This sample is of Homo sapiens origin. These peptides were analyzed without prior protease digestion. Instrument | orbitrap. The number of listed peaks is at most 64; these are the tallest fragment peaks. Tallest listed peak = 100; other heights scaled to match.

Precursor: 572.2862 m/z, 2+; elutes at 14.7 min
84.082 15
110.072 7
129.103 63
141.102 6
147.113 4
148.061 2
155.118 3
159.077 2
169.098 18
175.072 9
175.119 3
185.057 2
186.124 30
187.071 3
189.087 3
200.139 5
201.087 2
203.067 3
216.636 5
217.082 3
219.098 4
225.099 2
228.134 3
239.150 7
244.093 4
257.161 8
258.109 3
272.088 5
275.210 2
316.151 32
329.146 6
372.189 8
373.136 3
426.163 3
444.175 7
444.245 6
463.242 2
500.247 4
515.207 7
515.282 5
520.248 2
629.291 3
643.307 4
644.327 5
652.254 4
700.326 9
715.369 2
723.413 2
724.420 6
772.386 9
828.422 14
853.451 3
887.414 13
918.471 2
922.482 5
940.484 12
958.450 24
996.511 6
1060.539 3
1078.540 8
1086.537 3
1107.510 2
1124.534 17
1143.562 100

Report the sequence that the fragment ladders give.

Precursor record: m/z 572.2862 | charge 2+ | neutral mass 1142.558 Da.

y series, reading in from the C-terminus, initial value water plus a proton (19.018):
y1 148.061: +129.043 = E
y2 219.098: +71.037 = A
y3 316.151: +97.053 = P
y4 444.245: +128.094 = K
y5 515.282: +71.037 = A
y6 644.327: +129.045 = E
y7 715.369: +71.042 = A
y8 772.386: +57.017 = G
y9 887.414: +115.028 = D
y10 958.450: +71.036 = A
y11 1086.537: +128.087 = K
From the last y ion to the intact peptide (MH+): 57.03 = G

b series read N-terminus first; origin at a proton (1.007):
b2 186.124: +185.117 = a gap that may be G + K (this step gives no order)
b3 257.161: +71.037 = A
b4 372.189: +115.028 = D
b? 500.247: +128.058 = a gap that may be Q, or A + G (this step gives no order)
b? 629.291: +129.044 = E
b? 700.326: +71.035 = A
b? 828.422: +128.096 = K
b? 996.511: +168.089 = a gap that may be A + P (this step gives no order)
MH+ - H2O - last b ion: 129.04 = E

The assignment is GKADGAEAKPAE, and calculation gives its mass as 1142.557 Da.

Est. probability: 99%
Identified fragments: y1 (148.061), y2 (219.098), y3 (316.151), y4 (444.245), y5 (515.282), y6 (644.327), y7 (715.369), y8 (772.386), y9 (887.414), y10 (958.450), y11 (1086.537), b2 (186.124), b3 (257.161), b4 (372.189), b6 (500.247), b7 (629.291), b8 (700.326), b9 (828.422), b10^2 (463.242), b11 (996.511), y2-H2O (201.087), b2-NH3 (169.098), b3-H2O (239.150), p (1143.562), internal ADG (244.093), internal GAE (258.109), internal GAEA (329.146), internal DGAE (373.136), Imm-K-NH3 (84.082)